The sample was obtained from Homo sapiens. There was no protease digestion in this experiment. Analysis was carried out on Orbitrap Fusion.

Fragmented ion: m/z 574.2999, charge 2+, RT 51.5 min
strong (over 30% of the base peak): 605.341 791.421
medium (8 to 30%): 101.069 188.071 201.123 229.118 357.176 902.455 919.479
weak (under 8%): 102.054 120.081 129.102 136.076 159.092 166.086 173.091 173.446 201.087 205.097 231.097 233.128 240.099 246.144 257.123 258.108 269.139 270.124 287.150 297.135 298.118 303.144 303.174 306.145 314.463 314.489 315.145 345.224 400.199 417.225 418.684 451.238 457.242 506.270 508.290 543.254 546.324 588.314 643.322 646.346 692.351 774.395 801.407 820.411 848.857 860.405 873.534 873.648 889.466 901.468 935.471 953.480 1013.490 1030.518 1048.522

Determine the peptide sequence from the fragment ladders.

The precursor m/z of 574.2999 at charge 2+ translates to a neutral mass of 1146.585 Da.

y ladder from the C-terminus, baseline water + proton = 19.018:
y 345.224: +326.206 = a stretch of undetermined residues
y 508.290: +163.066 = Y
y 605.341: +97.051 = P
y 791.421: +186.080 = W
y 919.479: +128.058 = Q
y 1048.522: +129.043 = E
Difference between MH+ and the last y ion: 99.07 = V

b series, reading in from the N-terminus, initial value a proton (1.007):
b2 229.118: +228.111 = a gap that may be D + L/I, or E + V, or M + P (this step gives no order)
b3 357.176: +128.058 = Q
b4 543.254: +186.078 = W
b 1030.518: +487.264 = a stretch of undetermined residues
End of the b ladder to MH+ - H2O: 99.06 = V

The complement of y 345.224 lies 227.14 from b 1030.518: a gap that may be A + R, or L/I + N, or Q + V (this step gives no order)

The steps fix VEQWPY[gap 227.14]V, where a mass stands for residues that they leave open.

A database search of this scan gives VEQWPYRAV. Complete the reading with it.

- RA: calculated 227.138, observed 227.14
Peptide mass: 1146.582 Da (calculated).

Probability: 99%
Ions assigned: 102.054 (imm(E)), 136.076 (imm(Y)), 159.092 (imm(W)), 201.123 (a2), 229.118 (b2), 240.099 (int EQ-H2O), 258.108 (int EQ), 287.150 (int QW-CO), 303.174 (y5^2), 315.145 (int QW), 345.224 (y3), 357.176 (b3), 417.225 (int PYR), 508.290 (y4), 543.254 (b4), 588.314 (y5-NH3), 605.341 (y5), 774.395 (y6-NH3), 791.421 (y6), 902.455 (y7-NH3), 919.479 (y7), 1013.490 (b8-NH3), 1030.518 (b8), 1048.522 (y8)